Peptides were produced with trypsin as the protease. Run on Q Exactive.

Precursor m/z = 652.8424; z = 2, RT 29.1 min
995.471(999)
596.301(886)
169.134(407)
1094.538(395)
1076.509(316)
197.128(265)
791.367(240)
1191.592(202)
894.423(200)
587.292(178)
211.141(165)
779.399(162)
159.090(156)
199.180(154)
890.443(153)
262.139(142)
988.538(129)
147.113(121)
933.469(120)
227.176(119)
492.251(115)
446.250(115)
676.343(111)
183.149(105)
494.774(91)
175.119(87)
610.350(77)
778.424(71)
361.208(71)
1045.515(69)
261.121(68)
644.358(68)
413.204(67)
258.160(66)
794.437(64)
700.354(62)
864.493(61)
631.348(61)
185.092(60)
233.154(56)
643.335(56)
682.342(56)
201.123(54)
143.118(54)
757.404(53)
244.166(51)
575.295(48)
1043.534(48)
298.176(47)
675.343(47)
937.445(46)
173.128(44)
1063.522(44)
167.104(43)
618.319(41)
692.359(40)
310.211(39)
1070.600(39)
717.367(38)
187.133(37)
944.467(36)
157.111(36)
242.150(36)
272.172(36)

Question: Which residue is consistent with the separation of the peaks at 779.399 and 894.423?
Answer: With a residue mass of 115.027, aspartate (D) matches the gap of 115.024.

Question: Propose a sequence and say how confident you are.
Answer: IPVTDSSIMVDK (confident)

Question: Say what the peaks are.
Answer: 147.113 y1, 169.134 internal PV-CO, 173.128 internal VT-CO, 183.149 a2, 197.128 internal PV, 201.123 internal VT, 211.141 b2, 262.139 y2, 298.176 internal PVT, 310.211 b3, 361.208 y3, 413.204 internal PVTD, 492.251 y4, 587.292 y11-H2O^2+, 596.301 y11^2+, 675.343 y6-NH3, 682.342 b7-H2O, 692.359 y6, 700.354 b7, 779.399 y7, 894.423 y8, 944.467 b9, 995.471 y9, 1043.534 b10, 1076.509 y10-H2O, 1094.538 y10, 1191.592 y11